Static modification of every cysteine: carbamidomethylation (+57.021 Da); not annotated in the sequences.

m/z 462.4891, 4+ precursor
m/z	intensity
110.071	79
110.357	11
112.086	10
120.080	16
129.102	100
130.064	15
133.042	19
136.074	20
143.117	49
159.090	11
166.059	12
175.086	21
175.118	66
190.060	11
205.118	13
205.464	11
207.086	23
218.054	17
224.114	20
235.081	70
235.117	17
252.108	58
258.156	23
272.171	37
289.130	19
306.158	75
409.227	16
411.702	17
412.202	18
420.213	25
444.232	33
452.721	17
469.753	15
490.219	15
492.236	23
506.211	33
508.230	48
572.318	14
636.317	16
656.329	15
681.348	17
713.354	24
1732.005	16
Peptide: NHGINFRVICKW[Oxidation]MR, probability 0.70
Observed mass: 1845.927 Da
Annotation:
mz,ion
110.071,imm. H
112.086,imm. R-NH3
120.080,imm. F
133.042,imm. C(cam)
159.090,imm. W
175.118,y1
224.114,a2
235.081,b2-NH3
252.108,b2
289.130,y2-NH3
306.158,y2
411.702,b7-NH3²⁺
412.202,b7-NH3²⁺ isotope
420.213,b7²⁺
469.753,b8²⁺
490.219,y3-H2O
508.230,y3
636.317,y4
656.329,y9²⁺
713.354,y10²⁺

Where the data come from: Sample species: Phaeodactylum tricornutum CCAP 1055/1. Sample details: strain: CCAP 1055/1; material: cells, soluble lysate fraction; extract: anti-Rubisco co-immunoprecipitation; treatment: DSP crosslinking. The proteins were cleaved with trypsin. Acquisition: HCD on Q Exactive.